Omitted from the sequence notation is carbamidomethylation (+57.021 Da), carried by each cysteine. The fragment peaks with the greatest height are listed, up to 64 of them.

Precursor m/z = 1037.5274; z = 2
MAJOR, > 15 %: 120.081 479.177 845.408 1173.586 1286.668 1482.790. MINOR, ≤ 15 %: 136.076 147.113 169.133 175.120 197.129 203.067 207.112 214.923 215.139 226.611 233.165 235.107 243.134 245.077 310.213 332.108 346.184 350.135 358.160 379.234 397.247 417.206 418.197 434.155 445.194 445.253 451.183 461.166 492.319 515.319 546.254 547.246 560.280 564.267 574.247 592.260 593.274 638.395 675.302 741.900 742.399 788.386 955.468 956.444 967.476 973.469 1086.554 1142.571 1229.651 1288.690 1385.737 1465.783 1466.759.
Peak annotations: 175.12 -> y1 +R, 346.18 -> y3 +NG, 445.25 -> y4 +V, 560.28 -> y5 +D, 675.30 -> y6 +D, 845.41 -> y8 +GI, 973.47 -> y9 +Q, 1086.55 -> y10 +L, 1173.59 -> y11 +S, 1385.74 -> y13 +VI, 1482.79 -> y14 +P, 741.90 -> y14^2, 235.11 -> b2 +FS, 350.14 -> b3 +D, 479.18 -> b4 +E, 592.26 -> b5 +I, 788.39 -> b7 +PV, 1229.65 -> b11, 1286.67 -> b12 +G, 955.47 -> y9-18, 956.44 -> y9-17, 461.17 -> b4-18, 574.25 -> b5-18, 207.11 -> a2, 451.18 -> a4, 564.27 -> a5, 169.13 -> int(PV-28), 197.13 -> int(PV), 203.07 -> int(SD), 215.14 -> int(EI-28), 243.13 -> int(EI), 245.08 -> int(DE), 310.21 -> int(IPV), 332.11 -> int(SDE), 358.16 -> int(DEI), 397.25 -> int(PVIS), 445.19 -> int(SDEI), 120.08 -> immonium F, 742.40 -> y14^2 13C
Candidate sequences: {"FSDEIPVISLQGIDDVNGR": 0.99}
Calculated mass: 2073.0378 Da; Precursor error: +1.2 ppm; Share of listed intensity explained: 90%; Bond coverage: 16 of 18; Protein: Flavanone 3-dioxygenase (F3H, A0A3Q7F6V7); Protein positions: 34-52; Taxon: Solanum lycopersicum

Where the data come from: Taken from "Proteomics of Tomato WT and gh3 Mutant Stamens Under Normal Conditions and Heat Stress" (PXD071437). Taxonomy: Solanum lycopersicum. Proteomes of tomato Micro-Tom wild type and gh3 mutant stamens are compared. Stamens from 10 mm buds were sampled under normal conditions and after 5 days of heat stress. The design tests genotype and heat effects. Conditions of this sample: strain: Micro-Tom; material: stamens from 10 mm floral buds. Proteins were cut into peptides with trypsin. What were the spectra measured on? Q Exactive.